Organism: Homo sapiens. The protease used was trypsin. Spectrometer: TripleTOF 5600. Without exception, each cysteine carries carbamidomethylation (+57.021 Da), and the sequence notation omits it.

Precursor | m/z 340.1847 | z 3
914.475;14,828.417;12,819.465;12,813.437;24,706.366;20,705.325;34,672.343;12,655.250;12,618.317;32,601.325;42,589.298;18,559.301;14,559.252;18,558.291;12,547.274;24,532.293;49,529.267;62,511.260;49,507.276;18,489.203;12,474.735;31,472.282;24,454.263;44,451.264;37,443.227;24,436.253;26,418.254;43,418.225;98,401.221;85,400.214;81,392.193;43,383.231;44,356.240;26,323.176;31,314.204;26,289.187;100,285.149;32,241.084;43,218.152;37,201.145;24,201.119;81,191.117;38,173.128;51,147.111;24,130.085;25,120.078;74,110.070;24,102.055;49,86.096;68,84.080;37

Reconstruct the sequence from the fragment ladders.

The precursor m/z of 340.1847 at charge 3+ translates to a neutral mass of 1017.532 Da.

The y ions, taken from the C-terminus, build up from water plus a proton (19.018):
y1 147.111: +128.093 = K
y2 218.152: +71.041 = A
y3 289.187: +71.035 = A
y4 418.225: +129.038 = E
y5 547.274: +129.049 = E
y6 618.317: +71.043 = A
The whole peptide (MH+) lies 400.22 above the last y ion, matching a gap, not read here

We read the b series from the N-terminus, starting from a proton (1.007):
b2 201.119: +200.112 = perhaps L/I + S, or T + V (order unknown)
b3 314.204: +113.085 = L/I
b5 472.282: +158.078 = perhaps A + S, or G + T (order unknown)
b6 601.325: +129.043 = E

Given the precursor mass, the b ion at 314.204 and the y ion at 618.317 break bonds that are 87.03 apart: S

The steps fix [gap 200.112]LSAEEAAK, where a mass stands for residues that they leave open. I and L are not distinguished.

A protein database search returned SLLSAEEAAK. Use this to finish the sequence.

The gap of 200.112 is SL, calculated 200.116.
The whole peptide comes to 1017.534 Da, against 1017.532 measured.

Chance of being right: 99%
Assignments:
- 289.187: y3
- 418.225: y4
- 201.119: b2
- 400.214: y4-H2O
- 86.096: immonium L/I
- 529.267: y5-H2O
- 173.128: a2
- 102.055: immonium E
- 383.231: b4-H2O
- 454.263: b5-H2O
- 601.325: b6
- 84.080: immonium K-NH3
- 218.152: y2
- 705.325: y7
- 618.317: y6
- 314.204: b3
- 130.085: y1-NH3
- 147.111: y1
- 472.282: b5
- 547.274: y5
- 914.475: y9-NH3